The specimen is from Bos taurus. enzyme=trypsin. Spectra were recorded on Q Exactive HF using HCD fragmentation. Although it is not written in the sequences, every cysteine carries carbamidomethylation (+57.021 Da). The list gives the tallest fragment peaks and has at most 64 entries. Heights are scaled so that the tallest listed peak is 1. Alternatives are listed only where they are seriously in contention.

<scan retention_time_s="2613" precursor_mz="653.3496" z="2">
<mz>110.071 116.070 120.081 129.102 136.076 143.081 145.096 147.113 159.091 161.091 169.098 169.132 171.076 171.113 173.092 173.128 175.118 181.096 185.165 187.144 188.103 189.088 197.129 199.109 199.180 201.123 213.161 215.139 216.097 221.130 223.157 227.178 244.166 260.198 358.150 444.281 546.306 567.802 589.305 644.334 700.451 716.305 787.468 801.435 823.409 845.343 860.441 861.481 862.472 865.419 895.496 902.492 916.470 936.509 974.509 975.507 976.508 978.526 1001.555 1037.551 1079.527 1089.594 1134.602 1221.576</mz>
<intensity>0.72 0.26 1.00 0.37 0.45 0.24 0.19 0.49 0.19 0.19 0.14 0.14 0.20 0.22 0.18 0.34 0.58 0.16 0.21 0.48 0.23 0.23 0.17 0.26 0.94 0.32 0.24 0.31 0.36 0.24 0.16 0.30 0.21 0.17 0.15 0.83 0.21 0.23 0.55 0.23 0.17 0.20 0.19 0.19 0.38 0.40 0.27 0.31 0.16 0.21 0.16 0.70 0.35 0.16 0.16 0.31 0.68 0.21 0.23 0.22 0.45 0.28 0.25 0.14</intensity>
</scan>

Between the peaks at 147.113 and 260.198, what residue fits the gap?
They sit 113.085 apart, and that matches leucine or isoleucine (L/I) (residue mass 113.084).

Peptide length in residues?
11 amino acid residues.

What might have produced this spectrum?
LIYDDEIPSLK (prob. 99%)

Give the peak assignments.
m/z 129.102: y_1-H2O
m/z 136.076: imm Y
m/z 147.113: y_1
m/z 199.180: a_2
m/z 227.178: b_2
m/z 260.198: y_2
m/z 444.281: y_4
m/z 644.334: p-H2O^2
m/z 801.435: y_7
m/z 916.470: y_8
m/z 1079.527: y_9
Further peaks fit a co-eluting peptide: TAPTLPHPLCSL, charge 2, m/z 653.84; its peaks: b_2 173.092, y_5 589.305, y_7 823.409, y_9 1037.551, y_10 1134.602